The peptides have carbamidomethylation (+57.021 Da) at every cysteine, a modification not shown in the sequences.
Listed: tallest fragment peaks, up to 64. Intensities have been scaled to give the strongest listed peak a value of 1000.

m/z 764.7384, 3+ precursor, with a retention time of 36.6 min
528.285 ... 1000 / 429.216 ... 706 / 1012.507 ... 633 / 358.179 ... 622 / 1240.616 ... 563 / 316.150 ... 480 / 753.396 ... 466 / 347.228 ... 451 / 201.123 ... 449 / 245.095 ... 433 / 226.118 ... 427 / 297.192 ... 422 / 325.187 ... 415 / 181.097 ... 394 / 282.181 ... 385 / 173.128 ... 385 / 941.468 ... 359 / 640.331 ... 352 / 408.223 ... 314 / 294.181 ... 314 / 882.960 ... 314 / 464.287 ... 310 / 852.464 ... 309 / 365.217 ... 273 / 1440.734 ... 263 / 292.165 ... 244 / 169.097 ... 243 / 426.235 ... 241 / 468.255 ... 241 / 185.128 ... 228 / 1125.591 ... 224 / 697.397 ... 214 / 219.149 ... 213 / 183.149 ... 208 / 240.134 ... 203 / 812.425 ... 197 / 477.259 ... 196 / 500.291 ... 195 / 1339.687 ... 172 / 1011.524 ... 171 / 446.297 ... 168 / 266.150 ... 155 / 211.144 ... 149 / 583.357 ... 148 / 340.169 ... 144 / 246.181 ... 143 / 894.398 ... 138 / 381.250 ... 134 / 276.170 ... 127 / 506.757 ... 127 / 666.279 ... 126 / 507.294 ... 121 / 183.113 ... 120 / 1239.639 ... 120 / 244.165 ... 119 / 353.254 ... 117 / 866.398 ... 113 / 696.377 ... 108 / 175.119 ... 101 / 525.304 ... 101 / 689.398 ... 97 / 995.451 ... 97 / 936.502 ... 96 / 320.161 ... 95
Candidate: M(ox)PIAVPAGVTVDIAEN(deam)NHVTVK
Reliability: probable
Alternatives: M(ox)PIAVPAGVTVDIAENN(deam)HVTVK (outside chance)
The doubt is over which residue is modified.
PTMs: oxidation on M1 and deamidation on N16 | Formula: C100H166N26O33S | Error: +4.5 ppm | Matched intensity: 77% | Bond coverage: 18 of 21 | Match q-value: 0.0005 | Source protein: Large ribosomal subunit protein uL6 (rplF, A0AAQ2UDQ9) | Location: 7-28 | Species: Roseburia intestinalis | Precursor neutral mass: 2291.193 Da | Residues the ladder does not order: M1-P2, P6-A7, V21-K22
Fragment annotation (first sequence): y2+ (246.181); y3+ (347.228); y4+ (446.297); y5+ (583.357); y6+ (697.397); y7+ (812.425); y8+ (941.468); y9+ (1012.507); y9++ (506.757); y10+ (1125.591); y11+ (1240.616); y12+ (1339.687); y13+ (1440.734); y17++ (882.960); b2+ (245.095); b3+ (358.179); b4+ (429.216); b5+ (528.285); b7+ (696.377); b8+ (753.396); b9+ (852.464); b2-CH4SO+ (181.097); b3-CH4SO+ (294.181); b3-H2O+ (340.169); b4-CH4SO+ (365.217); b5-CH4SO+ (464.287); b8-CH4SO+ (689.398); a5+ (500.291); PA internal (169.097); VT-CO internal (173.128); VT-H2O internal (183.113); PI-CO internal (183.149); IA internal (185.128); VT internal (201.123); PI internal (211.144); PAG internal (226.118); PIA internal (282.181); TVD internal (316.150); VPAG internal (325.187); PIAV internal (381.250); PAGVT internal (426.235); PAGVTV internal (525.304)

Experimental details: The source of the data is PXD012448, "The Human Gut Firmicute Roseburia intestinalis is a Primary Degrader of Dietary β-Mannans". The sample is from Roseburia intestinalis L1-82. Sample conditions: strain: L1-82; genome: PRJNA30005; medium: YCFA with 0.5% acetylated galactoglucomannan; time: mid-exponential phase. The sample was digested using trypsin. Instrument: Q Exactive, HCD.